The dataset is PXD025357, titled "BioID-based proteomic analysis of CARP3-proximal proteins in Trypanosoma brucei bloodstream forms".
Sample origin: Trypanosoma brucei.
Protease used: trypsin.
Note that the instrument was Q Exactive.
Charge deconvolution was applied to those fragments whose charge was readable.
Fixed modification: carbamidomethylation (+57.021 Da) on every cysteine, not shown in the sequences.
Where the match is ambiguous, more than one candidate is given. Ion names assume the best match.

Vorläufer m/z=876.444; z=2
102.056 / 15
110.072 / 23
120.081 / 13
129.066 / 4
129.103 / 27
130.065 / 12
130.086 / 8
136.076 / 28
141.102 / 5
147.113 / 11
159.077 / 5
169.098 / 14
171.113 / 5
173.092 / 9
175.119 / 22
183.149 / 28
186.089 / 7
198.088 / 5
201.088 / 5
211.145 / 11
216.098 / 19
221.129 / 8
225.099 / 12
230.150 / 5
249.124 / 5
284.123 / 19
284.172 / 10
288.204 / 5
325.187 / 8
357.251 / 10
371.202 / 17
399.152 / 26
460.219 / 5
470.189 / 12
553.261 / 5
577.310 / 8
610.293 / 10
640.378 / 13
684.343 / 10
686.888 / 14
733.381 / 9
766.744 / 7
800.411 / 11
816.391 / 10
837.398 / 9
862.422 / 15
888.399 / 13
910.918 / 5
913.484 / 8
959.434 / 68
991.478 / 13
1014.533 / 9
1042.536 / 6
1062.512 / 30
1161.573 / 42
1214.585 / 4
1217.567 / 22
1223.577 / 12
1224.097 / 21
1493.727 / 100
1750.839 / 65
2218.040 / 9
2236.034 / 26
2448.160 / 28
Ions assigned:
mz,ion
175.119,y1 +R
733.381,y7
862.422,y8 +E
991.478,y9 +E
1062.512,y10 +A
1161.573,y11 +V
249.124,b2 +TF
460.219,b4-H2O
221.129,a2
102.056,imm(E)
120.081,imm(F)
Peptide matches:
1. TFTQIVAEEGATTVER, 90%
Molecular formula: C75H122N20O28 | Theoretical neutral mass: 1750.8737 Da | Intensity explained: 17% | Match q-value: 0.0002 | From protein: Acyl-CoA dehydrogenase, mitochondrial, putative (Tb08.29O9.60, Q580I1) | Residues: 185-200 | Stretches of unproven order: T1-F2, T3-I5, G10-E15